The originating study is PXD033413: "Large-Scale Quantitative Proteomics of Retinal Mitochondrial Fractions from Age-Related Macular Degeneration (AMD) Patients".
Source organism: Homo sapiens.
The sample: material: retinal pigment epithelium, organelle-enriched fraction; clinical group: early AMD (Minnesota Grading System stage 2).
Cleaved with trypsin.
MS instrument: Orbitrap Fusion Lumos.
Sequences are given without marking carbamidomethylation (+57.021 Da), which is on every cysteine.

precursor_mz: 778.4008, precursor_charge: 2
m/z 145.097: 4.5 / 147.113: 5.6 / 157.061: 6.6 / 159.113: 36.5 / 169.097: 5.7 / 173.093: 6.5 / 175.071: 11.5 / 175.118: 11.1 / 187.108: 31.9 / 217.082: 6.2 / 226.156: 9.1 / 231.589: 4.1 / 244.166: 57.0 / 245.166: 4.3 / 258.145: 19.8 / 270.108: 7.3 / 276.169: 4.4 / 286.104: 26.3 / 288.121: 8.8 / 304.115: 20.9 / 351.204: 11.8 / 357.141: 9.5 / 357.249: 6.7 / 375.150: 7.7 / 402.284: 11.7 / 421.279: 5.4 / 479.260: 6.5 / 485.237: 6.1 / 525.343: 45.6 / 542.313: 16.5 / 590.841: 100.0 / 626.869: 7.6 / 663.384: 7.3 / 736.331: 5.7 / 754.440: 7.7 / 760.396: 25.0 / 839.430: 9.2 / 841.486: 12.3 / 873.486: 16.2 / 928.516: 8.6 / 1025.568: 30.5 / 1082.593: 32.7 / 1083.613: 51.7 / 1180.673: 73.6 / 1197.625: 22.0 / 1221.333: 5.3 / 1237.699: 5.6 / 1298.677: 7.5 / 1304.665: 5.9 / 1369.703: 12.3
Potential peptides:
* SVATDGPSSTQPALPK [0.99]
PTMs: none; Elemental formula: C66H110N18O25; Theoretical neutral mass: 1554.7890 Da; Bonds covered: 12 of 15; Source protein: NADH dehydrogenase [ubiquinone] iron-sulfur protein 7, mitochondrial (NDUFS7, O75251); Residues: 33-48; Taxon: Homo sapiens; Observed mass: 1554.787 Da; Peptide ends: one end was not made by the enzyme; Stretches of unproven order: S1-V2, T10-Q11, P12-A13
Peak assignments:
m/z 145.097: 4.5 = ? / 147.113: 5.6 = y1 / 157.061: 6.6 = ? / 159.113: 36.5 = a2 / 169.097: 5.7 = b2-H2O / 173.093: 6.5 = ? / 175.071: 11.5 = ? / 175.118: 11.1 = ? / 187.108: 31.9 = b2 / 217.082: 6.2 = ? / 226.156: 9.1 = y2-H2O / 231.589: 4.1 = ? / 244.166: 57.0 = y2 / 245.166: 4.3 = ? / 258.145: 19.8 = b3 / 270.108: 7.3 = internal DGP / 276.169: 4.4 = ? / 286.104: 26.3 = ? / 288.121: 8.8 = internal ATD / 304.115: 20.9 = ? / 351.204: 11.8 = ? / 357.141: 9.5 = internal DGPS / 357.249: 6.7 = y3 / 375.150: 7.7 = ? / 402.284: 11.7 = ? / 421.279: 5.4 = ? / 479.260: 6.5 = ? / 485.237: 6.1 = ? / 525.343: 45.6 = y5 / 542.313: 16.5 = ? / 590.841: 100.0 = ? / 626.869: 7.6 = ? / 663.384: 7.3 = ? / 736.331: 5.7 = ? / 754.440: 7.7 = y7 / 760.396: 25.0 = ? / 839.430: 9.2 = ? / 841.486: 12.3 = y8 / 873.486: 16.2 = ? / 928.516: 8.6 = y9 / 1025.568: 30.5 = y10 / 1082.593: 32.7 = y11 / 1083.613: 51.7 = ? / 1180.673: 73.6 = ? / 1197.625: 22.0 = y12 / 1221.333: 5.3 = ? / 1237.699: 5.6 = ? / 1298.677: 7.5 = y13 / 1304.665: 5.9 = ? / 1369.703: 12.3 = y14